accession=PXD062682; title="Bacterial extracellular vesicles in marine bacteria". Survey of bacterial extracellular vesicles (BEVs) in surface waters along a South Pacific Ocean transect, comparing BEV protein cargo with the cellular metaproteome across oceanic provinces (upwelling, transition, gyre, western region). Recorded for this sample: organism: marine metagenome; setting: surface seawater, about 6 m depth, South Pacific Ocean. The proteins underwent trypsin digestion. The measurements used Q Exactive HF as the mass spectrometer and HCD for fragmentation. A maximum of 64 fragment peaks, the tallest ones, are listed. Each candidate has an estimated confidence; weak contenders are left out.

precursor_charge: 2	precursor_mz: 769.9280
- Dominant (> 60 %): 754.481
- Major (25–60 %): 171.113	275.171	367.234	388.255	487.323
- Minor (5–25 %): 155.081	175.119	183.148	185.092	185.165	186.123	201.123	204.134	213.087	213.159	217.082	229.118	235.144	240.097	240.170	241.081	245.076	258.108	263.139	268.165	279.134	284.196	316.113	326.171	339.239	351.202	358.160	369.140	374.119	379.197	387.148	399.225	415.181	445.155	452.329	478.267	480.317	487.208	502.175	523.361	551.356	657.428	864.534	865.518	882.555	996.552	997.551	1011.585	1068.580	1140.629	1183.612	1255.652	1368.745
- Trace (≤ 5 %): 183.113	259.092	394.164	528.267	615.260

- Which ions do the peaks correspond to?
  int(PG) (155.081); b2 (171.113); int(VI-CO) (185.165); y2-H2O (186.123); int(ID-CO) (201.123); y2 (204.134); int(VI) (213.159); int(DE-CO) (217.082); int(ID) (229.118); int(EQ-H2O) (240.097); int(EE-H2O) (241.081); int(DE) (245.076); int(EQ) (258.108); int(EE) (259.092); int(PGI) (268.165); y3 (275.171); b3 (284.196); int(IDE) (358.160); int(PGIV) (367.234); int(EEQ-H2O) (369.140); int(DEE) (374.119); int(EEQ) (387.148); y4 (388.255); b4 (399.225); int(PGIVL) (480.317); y5 (487.323); int(DEEQ) (502.175); b5 (528.267); int(PGIVLA) (551.356); y7 (657.428); y8 (754.481); y9-NH3 (865.518); y10 (1011.585); y11 (1140.629); y12 (1255.652); y13 (1368.745)

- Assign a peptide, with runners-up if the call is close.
  AVIDEEQPGIVLAGK, 99%

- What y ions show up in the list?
  y2, y3, y4, y5, y7, y8, y10, y11, y12 and y13.

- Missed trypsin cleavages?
  Count: 0.